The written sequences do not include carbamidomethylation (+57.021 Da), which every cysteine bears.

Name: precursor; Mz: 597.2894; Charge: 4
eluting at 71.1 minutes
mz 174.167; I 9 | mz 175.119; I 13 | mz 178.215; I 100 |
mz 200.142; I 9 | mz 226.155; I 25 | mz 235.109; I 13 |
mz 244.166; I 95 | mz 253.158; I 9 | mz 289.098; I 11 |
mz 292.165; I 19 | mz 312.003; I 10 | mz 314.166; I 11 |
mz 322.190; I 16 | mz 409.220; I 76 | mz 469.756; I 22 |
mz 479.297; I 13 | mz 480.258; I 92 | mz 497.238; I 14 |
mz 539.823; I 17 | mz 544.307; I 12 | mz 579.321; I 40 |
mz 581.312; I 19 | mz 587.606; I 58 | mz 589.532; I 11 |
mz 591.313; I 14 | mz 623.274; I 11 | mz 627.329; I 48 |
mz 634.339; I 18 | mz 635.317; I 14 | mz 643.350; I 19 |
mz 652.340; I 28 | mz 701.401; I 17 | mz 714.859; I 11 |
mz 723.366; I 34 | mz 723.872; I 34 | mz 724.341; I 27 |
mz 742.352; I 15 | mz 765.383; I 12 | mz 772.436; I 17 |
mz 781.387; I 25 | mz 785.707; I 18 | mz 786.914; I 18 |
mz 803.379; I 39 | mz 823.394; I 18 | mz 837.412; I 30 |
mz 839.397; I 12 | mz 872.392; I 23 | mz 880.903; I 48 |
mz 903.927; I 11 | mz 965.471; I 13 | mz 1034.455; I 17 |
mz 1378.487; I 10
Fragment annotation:
- 244.166: y2 +PK
- 701.401: y6
- 772.436: y7 +A
- 579.321: y11^2+
- 643.350: y12^2+ +Q
- 723.366: y13^2+ +C
- 803.379: y14^2+ +C
- 292.165: b2 +YK
- 581.312: b5 +AAF
- 652.340: b6 +A
- 781.387: b7 +E
- 226.155: y2-18
- 714.859: y13-17^2+
- 634.339: b6-18
- 635.317: b6-17
- 723.872: y13^2+ iso1
Interpretation: YKAAFAECCQAADKAACLLPK (99%)
Modifications: only the fixed ones
Precursor error: +0.2 ppm
Matched intensity: 35%
Bonds covered: 10 of 20
Neutral mass: 2385.128 Da

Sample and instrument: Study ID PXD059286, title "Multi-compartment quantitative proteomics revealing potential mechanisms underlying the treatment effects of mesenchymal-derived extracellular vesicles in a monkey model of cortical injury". This one is from Macaca mulatta. Recorded for this sample: material: depleted plasma; health: cortical injury of primary motor cortex; time: 14 days after injury (before second infusion). The proteins had been digested by trypsin. Instrument: Orbitrap Fusion Lumos; fragmentation: HCD.